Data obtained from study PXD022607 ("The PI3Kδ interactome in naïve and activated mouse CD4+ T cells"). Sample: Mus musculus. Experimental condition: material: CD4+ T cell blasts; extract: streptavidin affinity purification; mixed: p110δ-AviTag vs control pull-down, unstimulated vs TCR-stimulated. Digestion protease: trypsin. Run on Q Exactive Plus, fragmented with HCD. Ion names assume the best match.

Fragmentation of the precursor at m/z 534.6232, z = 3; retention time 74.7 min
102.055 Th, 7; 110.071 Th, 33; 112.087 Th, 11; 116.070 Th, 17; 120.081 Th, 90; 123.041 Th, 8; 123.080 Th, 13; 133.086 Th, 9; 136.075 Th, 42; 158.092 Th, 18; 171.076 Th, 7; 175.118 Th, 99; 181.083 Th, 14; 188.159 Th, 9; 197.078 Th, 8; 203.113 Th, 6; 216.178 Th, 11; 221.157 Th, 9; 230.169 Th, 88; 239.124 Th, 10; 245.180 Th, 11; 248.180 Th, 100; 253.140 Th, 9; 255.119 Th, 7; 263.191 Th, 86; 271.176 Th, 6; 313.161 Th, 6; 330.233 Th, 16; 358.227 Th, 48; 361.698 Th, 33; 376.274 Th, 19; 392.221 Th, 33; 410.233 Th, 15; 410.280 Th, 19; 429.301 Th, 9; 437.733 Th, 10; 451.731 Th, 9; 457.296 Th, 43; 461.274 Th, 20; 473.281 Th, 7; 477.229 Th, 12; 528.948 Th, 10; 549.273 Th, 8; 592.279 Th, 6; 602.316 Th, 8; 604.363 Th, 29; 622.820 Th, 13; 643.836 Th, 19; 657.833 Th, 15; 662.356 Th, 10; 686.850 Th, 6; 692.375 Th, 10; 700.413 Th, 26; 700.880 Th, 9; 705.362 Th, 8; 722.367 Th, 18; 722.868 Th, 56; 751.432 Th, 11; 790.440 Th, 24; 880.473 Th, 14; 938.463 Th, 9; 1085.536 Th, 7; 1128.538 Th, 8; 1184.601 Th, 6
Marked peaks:
ion	m/z
y1 +R	175.118
y4 +GQL	473.281
y6 +LN	700.413
y10^2	622.820
b1 +[+229.1629]-Q	358.227
b2 +V	457.296
b3 +F	604.363
b4 +F	751.432
y1-17	158.092
y2-17	271.176
y9-17	1128.538
a1	330.233
a2	429.301
precursor-17^3	528.948
imm R-17	112.087
imm F	120.081
whole tag	230.169
Ranking:
#1 [+229.1629]-QVFFELNGQLR + a sodium ion in place of a proton (+21.982 Da) (site open) - 90%